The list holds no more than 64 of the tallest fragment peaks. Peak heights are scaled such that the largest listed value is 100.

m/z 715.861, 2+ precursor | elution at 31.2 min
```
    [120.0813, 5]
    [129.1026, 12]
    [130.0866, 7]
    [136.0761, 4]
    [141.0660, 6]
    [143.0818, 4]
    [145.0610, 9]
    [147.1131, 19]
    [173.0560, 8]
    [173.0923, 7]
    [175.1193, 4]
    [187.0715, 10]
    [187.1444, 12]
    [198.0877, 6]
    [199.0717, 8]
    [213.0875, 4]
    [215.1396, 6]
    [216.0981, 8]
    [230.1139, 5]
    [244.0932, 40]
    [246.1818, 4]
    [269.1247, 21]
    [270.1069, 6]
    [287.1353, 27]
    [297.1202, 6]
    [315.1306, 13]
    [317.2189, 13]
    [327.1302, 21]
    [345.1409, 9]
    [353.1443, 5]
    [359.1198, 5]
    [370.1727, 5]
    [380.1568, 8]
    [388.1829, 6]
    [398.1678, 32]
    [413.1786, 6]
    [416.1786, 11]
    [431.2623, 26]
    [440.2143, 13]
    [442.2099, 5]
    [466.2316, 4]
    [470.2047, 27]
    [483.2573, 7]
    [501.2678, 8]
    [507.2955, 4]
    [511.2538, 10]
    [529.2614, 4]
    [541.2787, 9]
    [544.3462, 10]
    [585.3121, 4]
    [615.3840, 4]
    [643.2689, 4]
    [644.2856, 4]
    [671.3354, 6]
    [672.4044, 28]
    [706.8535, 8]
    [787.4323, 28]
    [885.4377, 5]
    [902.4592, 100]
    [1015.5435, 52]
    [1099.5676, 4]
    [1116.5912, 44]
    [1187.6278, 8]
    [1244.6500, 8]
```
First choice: AN(deam)GATIDDGAINGIK - 98%
PTMs: deamidation on N2 | Chemical formula: C59H99N17O24 | Matched intensity: 77% | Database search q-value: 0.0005 | Source protein: PTS mannose transporter subunit IID (manZ, A0A6L9JXA6) | Position in protein: 101-115 | Taxon: Photorhabdus laumondii
Ions assigned: y1-H2O at 129.1026, y1-NH3 at 130.0866, internal N(deam)G-CO at 145.0610, y1 at 147.1131, internal N(deam)G at 173.0560, internal AT at 173.0923, b2 at 187.0715, internal TI-CO at 187.1444, internal TI at 215.1396, a3 at 216.0981, internal GAT at 230.1139, b3 at 244.0932, a4 at 287.1353, b4-H2O at 297.1202, b4 at 315.1306, y3 at 317.2189, internal N(deam)GAT at 345.1409, internal DDGA at 359.1198, a5 at 388.1829, b5-H2O at 398.1678, b5 at 416.1786, y4 at 431.2623, a6 at 501.2678, b6-H2O at 511.2538, b6 at 529.2614, y5 at 544.3462, y12-H2O 2+ at 585.3121, y6 at 615.3840, b7 at 644.2856, y14-H2O 2+ at 671.3354, y7 at 672.4044, p-H2O 2+ at 706.8535, y8 at 787.4323, y9-NH3 at 885.4377, y9 at 902.4592, y10 at 1015.5435, y11-NH3 at 1099.5676, y11 at 1116.5912, y12 at 1187.6278, y13 at 1244.6500

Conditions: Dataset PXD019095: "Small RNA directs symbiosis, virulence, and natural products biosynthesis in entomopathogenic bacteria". The specimen is from Photorhabdus laumondii. Cleaved with trypsin. What were the spectra measured on? Q Exactive.